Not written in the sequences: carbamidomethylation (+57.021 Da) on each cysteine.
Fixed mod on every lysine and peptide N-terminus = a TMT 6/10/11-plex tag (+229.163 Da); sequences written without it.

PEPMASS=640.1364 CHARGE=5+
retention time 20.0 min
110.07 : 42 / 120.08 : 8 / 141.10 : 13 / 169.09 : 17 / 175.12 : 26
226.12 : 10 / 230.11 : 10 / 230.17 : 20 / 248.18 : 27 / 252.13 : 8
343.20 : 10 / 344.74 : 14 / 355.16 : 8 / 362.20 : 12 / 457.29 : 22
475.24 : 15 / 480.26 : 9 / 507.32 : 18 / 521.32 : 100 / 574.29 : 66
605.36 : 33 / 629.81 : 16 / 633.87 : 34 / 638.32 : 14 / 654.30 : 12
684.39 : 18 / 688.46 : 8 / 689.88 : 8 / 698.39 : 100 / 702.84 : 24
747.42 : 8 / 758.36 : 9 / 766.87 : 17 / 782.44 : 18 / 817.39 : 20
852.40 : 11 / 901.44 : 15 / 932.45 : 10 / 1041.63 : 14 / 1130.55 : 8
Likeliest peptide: TKPQQPAGEPATQEQPTPESRHPAR (0.99)
Molecular formula: C131[13C]8H224N40[15N]2O44
Share of listed intensity explained: 87%
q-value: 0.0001
Protein: Rabphilin-3A (Rph3a, P47708)
Position in protein: 172-196
Observed mass: 3195.646 Da
Order not shown by the fragments: T1-K2, P3-Q4, P6-A7, P10-A11, P16-T17, P18-E19, S20-R21, P23-A24
Peaks accounted for:
110.07 : 42 [H immonium] / 120.08 : 8 [?] / 141.10 : 13 [int. PA-CO] / 169.09 : 17 [int. PA] / 175.12 : 26 [y1]
226.12 : 10 [int. PQ] / 230.11 : 10 [int. TQ] / 230.17 : 20 [tag ion] / 248.18 : 27 [?] / 252.13 : 8 [?]
343.20 : 10 [y3] / 344.74 : 14 [b2++] / 355.16 : 8 [int. EQP] / 362.20 : 12 [y6++] / 457.29 : 22 [b4++]
475.24 : 15 [y8++] / 480.26 : 9 [y4] / 507.32 : 18 [?] / 521.32 : 100 [b5++] / 574.29 : 66 [y10++]
605.36 : 33 [b7++] / 629.81 : 16 [y11-NH3++] / 633.87 : 34 [b8++] / 638.32 : 14 [y11++] / 654.30 : 12 [?]
684.39 : 18 [?] / 688.46 : 8 [b2] / 689.88 : 8 [b9-NH3++] / 698.39 : 100 [b9++] / 702.84 : 24 [y12++]
747.42 : 8 [?] / 758.36 : 9 [y13-NH3++] / 766.87 : 17 [y13++] / 782.44 : 18 [b11++] / 817.39 : 20 [y14++]
852.40 : 11 [?] / 901.44 : 15 [y16++] / 932.45 : 10 [y8-NH3] / 1041.63 : 14 [b5] / 1130.55 : 8 [y10-NH3]

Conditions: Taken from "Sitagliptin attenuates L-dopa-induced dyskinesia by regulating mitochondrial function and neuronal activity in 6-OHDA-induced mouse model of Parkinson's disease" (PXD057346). Sample from Mus musculus. Conditions of this sample: run type: fraction series; material: striatum; mixed conditions: vehicle + L-dopa and sitagliptin + L-dopa; fraction: fraction 01. The peptides result from digestion with trypsin. Spectra from Orbitrap Exploris 240, fragmentation method HCD.